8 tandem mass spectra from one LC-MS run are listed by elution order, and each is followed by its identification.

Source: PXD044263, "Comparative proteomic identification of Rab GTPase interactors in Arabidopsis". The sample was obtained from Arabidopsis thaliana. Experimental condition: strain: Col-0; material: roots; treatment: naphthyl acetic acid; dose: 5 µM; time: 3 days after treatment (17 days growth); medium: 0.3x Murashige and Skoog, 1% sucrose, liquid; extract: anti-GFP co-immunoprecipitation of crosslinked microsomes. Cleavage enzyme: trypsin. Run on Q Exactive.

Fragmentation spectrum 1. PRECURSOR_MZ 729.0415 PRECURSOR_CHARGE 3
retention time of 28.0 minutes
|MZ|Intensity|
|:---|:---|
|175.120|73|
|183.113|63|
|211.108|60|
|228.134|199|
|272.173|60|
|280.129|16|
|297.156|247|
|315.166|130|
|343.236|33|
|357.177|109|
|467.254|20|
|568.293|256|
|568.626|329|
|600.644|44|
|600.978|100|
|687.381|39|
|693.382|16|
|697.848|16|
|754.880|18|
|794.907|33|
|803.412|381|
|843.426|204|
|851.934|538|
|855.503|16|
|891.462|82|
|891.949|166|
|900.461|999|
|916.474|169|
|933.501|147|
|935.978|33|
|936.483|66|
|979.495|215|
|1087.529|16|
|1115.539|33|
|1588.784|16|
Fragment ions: y1 +R (175.120), y2 +P (272.173), y8 (933.501), y8++ (467.254), y14++ (754.880), y15++ +P (803.412), y16++ +P (851.934), y17++ +P (900.461), y18++ +A (935.978), y19++ +S (979.495), b2 +LN (228.134), b3 +S (315.166), y8-NH3 (916.474), y15-NH3 (1588.784), y16-NH3++ (843.426), y17-H2O++ (891.462), y17-NH3++ (891.949), b2-NH3 (211.108), b3-H2O (297.156), y18++ 13C (936.483)
Call: LNSAPPPSSNTSVPSPSHRPR (strong)

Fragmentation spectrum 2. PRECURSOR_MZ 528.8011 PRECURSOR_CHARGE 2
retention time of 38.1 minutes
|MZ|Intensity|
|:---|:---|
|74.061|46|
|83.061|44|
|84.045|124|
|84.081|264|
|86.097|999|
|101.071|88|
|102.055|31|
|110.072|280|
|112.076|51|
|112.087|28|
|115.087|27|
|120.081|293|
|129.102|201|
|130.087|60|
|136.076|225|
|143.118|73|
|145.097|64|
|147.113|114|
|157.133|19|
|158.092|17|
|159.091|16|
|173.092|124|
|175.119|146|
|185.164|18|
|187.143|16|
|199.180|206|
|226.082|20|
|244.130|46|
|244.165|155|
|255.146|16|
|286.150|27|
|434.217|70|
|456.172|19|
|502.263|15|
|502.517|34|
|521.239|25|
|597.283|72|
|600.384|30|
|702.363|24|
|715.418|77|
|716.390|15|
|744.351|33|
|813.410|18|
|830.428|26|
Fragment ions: y1 +K (147.113), y2 +P (244.165), y6 (702.363), y7 +Q (830.428), y1-H2O (129.102), y1-NH3 (130.087), y7-NH3 (813.410), a2 (199.180), imm T (74.061), imm E-H2O (84.045), imm K-NH3 (84.081), imm L/I (86.097), imm Q (101.071), imm E (102.055)
Call: LIQETDLPK (strong)

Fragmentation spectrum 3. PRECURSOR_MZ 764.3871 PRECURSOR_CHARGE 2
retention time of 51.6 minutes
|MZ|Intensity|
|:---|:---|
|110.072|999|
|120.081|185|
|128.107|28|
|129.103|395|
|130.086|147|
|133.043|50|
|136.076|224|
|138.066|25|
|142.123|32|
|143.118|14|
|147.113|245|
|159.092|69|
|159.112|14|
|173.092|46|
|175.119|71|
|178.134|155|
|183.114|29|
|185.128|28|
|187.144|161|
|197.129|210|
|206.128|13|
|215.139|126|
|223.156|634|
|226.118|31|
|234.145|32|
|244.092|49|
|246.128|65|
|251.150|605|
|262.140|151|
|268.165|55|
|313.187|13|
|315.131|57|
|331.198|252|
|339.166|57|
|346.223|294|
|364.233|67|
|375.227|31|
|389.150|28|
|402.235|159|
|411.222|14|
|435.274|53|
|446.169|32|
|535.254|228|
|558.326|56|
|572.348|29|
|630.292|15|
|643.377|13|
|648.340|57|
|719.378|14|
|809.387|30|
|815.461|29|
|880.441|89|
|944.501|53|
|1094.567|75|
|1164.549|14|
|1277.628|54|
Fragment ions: y1 +K (147.113), y2 +D (262.140), y3 +I (375.227), y4 +C[+57.0215] (535.254), y5 +I (648.340), y6 +A (719.378), y10 (1164.549), y11 +L (1277.628), b2 +HL (251.150), b3 +L (364.233), b4 +A (435.274), b8 (880.441), y1-H2O (129.103), y1-NH3 (130.086), b3-H2O (346.223), a2 (223.156), internal LA (185.128), internal NE (244.092), internal NEA (315.131), internal C[+57.0215]ID (389.150), internal AMNE (446.169), imm H (110.072), imm C(cam) (133.043)
Call: HLLAMNEAIC[+57.0215]IDK (very strong)

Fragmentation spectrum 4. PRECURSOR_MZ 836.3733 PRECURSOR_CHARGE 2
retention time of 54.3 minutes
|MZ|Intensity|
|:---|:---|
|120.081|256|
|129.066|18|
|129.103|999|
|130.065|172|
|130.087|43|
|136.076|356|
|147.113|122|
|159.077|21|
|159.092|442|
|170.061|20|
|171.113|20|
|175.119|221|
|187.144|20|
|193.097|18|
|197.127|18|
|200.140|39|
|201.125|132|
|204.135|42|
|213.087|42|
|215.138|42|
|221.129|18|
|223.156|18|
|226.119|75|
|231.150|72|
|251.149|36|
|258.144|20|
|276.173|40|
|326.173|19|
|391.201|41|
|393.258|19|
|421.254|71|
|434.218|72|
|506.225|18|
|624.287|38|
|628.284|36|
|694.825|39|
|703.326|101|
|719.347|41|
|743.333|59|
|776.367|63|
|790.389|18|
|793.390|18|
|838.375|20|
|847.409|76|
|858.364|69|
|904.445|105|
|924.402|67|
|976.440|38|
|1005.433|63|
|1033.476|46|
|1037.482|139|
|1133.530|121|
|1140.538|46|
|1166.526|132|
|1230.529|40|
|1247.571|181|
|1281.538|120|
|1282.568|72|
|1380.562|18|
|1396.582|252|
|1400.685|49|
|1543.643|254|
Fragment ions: y7 (924.402), y8 +I (1037.482), y9 +E (1166.526), y10 +D (1281.538), y11 +D (1396.582), y12 +F (1543.643), b2 +KF (276.173), b3 +D (391.201), b4 +D (506.225), b7 +EIR (904.445), b9 +ND (1133.530), b10 +N (1247.571), b10++ (624.287), b10-NH3 (1230.529), imm F (120.081), imm Y (136.076), imm W (159.092)
Call: KFDDEIRNDNWGY (very strong)

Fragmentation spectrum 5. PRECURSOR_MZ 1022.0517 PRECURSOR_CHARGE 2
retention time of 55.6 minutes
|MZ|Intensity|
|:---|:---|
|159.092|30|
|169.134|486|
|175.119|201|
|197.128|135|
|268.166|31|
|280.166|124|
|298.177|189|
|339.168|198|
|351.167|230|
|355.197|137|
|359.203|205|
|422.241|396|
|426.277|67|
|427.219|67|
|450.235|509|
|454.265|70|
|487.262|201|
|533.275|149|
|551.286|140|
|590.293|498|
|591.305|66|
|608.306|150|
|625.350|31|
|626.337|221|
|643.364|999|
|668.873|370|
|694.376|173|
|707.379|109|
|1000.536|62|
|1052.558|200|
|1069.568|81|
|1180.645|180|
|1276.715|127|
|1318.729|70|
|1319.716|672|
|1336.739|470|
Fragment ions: y1 +R (175.119), y3 +PS (359.203), y5 +QR (643.364), y9 (1069.568), y12 +PVA (1336.739), y12++ (668.873), b4 (351.167), b5 +V (450.235), b6 +T (551.286), b7 +G (608.306), b8 +V (707.379), y5-H2O (625.350), y5-NH3 (626.337), y9-NH3 (1052.558), y12-H2O (1318.729), y12-NH3 (1319.716), b6-H2O (533.275), b7-H2O (590.293), a5 (422.241), internal PV-CO (169.134), internal PV (197.128), internal APV (268.166), internal PVT-H2O (280.166), internal PVT (298.177), internal PVTG (355.197), internal PTLD (427.219), internal PVTGV (454.265)
Call: [-17.0265]-QAAPVTGVPVAPTLDQRPSR (strong)

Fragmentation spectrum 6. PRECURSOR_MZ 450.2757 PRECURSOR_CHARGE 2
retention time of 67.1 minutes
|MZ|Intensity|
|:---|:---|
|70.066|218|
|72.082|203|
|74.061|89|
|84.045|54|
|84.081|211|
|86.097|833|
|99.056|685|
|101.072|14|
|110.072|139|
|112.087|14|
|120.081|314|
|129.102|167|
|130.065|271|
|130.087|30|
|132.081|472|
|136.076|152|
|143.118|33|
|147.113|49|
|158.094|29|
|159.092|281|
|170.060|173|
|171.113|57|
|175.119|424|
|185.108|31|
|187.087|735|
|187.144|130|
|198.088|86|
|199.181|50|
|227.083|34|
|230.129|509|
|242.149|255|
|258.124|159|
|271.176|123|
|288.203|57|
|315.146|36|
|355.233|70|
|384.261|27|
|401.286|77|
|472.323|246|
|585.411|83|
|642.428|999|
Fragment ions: y1 +R (175.119), y2 +L (288.203), y3 +L (401.286), y4 +A (472.323), y5 +L (585.411), y6 +G (642.428), b2 +AW (258.124), b3 +G (315.146), y1-NH3 (158.094), y2-NH3 (271.176), y3-NH3 (384.261), a2 (230.129), internal GL-CO (143.118), internal GL (171.113), internal GLA (242.149), internal GLAL (355.233), imm L/I (86.097), imm R-NH3 (112.087), imm W (159.092)
Call: AWGLALLR (very strong)

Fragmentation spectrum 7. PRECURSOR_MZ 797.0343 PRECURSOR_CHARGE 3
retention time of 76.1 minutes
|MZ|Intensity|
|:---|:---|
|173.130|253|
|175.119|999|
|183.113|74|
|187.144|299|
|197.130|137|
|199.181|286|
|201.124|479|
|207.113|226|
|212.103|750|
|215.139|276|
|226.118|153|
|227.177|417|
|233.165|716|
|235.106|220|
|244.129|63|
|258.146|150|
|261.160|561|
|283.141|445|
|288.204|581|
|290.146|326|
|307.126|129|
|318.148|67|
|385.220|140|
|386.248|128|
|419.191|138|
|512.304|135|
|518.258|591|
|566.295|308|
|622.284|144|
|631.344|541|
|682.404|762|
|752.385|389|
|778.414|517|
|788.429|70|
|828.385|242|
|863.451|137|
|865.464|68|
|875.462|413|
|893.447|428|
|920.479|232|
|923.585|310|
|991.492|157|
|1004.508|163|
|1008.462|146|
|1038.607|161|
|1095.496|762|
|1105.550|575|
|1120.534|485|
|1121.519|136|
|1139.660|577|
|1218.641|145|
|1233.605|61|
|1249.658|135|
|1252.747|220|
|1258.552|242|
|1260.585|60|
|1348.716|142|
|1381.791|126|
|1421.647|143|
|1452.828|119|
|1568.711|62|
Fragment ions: y1 +R (175.119), y2 +D (290.146), y3 +E (419.191), y4 +V (518.258), y5 +L (631.344), y6 +F (778.414), y7 +D (893.447), y8 +D (1008.462), y9 +S (1095.496), y10 +Y (1258.552), y11 +Y (1421.647), y12 +F (1568.711), y18++ (1121.519), b2 +FS (235.106), b3-H2O (318.148), a2 (207.113)
Call: FSTLEDKFYYSDDFLVEDR (very strong)

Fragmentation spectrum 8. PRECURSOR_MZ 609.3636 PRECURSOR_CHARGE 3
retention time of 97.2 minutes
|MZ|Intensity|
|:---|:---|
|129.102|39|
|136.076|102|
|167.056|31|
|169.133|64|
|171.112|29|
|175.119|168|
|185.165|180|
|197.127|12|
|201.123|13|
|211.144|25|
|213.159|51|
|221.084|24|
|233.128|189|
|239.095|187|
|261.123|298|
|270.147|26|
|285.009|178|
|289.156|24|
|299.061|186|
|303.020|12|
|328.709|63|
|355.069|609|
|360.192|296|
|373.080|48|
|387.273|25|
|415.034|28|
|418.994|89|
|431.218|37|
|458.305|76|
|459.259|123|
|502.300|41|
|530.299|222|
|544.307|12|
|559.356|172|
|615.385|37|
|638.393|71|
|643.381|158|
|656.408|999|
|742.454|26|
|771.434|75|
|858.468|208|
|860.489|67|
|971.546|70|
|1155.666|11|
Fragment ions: y1 +R (175.119), y3 +IV (387.273), y4 +A (458.305), y5 +T (559.356), y6 +P (656.408), y6++ (328.709), y7 +D (771.434), y8 +S (858.468), y9 +L (971.546), y11 +AL (1155.666), b2 +VL (213.159), b7 (742.454), y6-H2O (638.393), a2 (185.165), internal VA (171.112), internal LS (201.123), internal LP (211.144), internal PY-CO (233.128), internal PY (261.123), internal PTA (270.147), internal PYV (360.192), internal PYVV (459.259), internal PYVVA (530.299), internal PYVVAL (643.381), imm Y (136.076)
Call: VLPYVVALLSDPTAIVR (very strong)